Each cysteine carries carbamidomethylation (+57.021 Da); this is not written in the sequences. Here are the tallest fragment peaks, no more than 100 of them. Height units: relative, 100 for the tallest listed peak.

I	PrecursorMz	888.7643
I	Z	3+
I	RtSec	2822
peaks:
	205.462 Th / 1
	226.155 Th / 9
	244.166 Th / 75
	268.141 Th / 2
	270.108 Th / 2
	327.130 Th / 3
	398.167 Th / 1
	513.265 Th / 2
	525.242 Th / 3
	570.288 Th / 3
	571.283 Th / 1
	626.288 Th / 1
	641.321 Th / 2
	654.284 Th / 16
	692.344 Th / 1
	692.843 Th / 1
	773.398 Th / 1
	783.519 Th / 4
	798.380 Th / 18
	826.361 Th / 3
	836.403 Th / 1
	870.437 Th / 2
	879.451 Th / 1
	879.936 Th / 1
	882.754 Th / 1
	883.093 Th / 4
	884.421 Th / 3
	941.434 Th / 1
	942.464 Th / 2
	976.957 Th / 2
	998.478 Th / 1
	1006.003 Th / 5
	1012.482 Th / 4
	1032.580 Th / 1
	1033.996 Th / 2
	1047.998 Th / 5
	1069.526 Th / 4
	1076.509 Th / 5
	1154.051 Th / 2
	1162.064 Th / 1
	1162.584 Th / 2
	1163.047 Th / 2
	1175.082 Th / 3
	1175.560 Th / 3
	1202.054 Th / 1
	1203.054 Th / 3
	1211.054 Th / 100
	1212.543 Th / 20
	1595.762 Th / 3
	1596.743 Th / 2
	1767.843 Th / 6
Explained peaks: 226.16 is y2-H2O | 244.17 is y2 | 268.14 is b2 | 270.11 is internal PGD | 327.13 is internal GPGD | 513.27 is y5 | 525.24 is b4 | 570.29 is y6 | 626.29 is a5 | 641.32 is y7 | 654.28 is b5 | 692.34 is b12++ | 692.84 is b12++ 13C | 798.38 is b14++ | 882.75 is p-H2O+++ | 883.09 is p-NH3+++ | 941.43 is b17++ | 976.96 is b18++ | 1006.00 is y21++ | 1012.48 is b19++ | 1048.00 is b20++ | 1069.53 is y12 | 1076.51 is b21++ | 1202.05 is b24-H2O++ | 1211.05 is b24++ | 1595.76 is b14
Assignment: [Gln->pyro-Glu]-QRQEEPPPGPQRPDQSAAAAGPGDPK
Est. probability: 0.90
Modifications: cyclisation to pyroglutamate on the N-terminus | Monoisotopic mass: 2663.2688 Da | Error: +0.8 ppm | Share of listed intensity explained: 79% | Cleavages seen: 11 of 25 | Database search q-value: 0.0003 | From protein: Telomerase RNA component interacting RNase (TRIR, Q9BQ61) | Protein positions: 79-104 | Order taken from the database: Q1-R2, Q3-E4, P6-R12, P13-D14, Q15-A17, P22-D24, P25-K26

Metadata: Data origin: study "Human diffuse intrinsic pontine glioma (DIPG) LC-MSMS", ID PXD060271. The sample originates from Homo sapiens. Protein cleavage by trypsin. Spectra were acquired by HCD fragmentation; the instrument was Q Exactive HF.